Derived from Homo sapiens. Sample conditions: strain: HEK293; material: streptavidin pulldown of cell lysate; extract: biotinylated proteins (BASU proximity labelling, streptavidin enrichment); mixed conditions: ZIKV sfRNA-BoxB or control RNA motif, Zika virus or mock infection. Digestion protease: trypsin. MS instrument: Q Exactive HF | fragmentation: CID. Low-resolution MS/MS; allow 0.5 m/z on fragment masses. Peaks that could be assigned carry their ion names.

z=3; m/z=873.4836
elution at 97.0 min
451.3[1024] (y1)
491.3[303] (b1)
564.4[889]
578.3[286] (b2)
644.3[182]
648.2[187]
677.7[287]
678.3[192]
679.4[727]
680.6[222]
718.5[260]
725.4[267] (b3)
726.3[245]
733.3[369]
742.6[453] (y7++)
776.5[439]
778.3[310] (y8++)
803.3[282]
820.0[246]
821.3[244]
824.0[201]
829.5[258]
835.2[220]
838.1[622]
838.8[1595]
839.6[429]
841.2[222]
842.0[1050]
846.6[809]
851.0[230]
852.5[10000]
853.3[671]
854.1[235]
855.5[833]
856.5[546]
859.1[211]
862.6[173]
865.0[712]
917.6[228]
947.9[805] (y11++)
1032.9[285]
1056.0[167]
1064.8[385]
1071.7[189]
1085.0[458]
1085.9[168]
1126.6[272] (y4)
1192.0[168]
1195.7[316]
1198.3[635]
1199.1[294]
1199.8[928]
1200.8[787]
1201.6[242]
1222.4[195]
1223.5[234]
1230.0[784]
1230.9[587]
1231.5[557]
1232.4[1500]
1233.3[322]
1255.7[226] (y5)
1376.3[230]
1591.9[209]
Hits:
1) [TMTpro]-WSM[Oxidation]PELAEVEENK[TMTpro]K[TMTpro]	strong, 90%
Modifications: a TMTpro tag on the N-terminus, oxidation on M3, a TMTpro tag on K13 and a TMTpro tag on K14 | Theoretical neutral mass: 2617.4243 Da | Precursor error: +1.8 ppm | Matched intensity: 10% | Cleavages seen: 8 of 13 | Organism: Homo sapiens | Neutral mass: 2617.429 Da | Residues the ladder does not order: P4-L6, E8-V9, E11-K13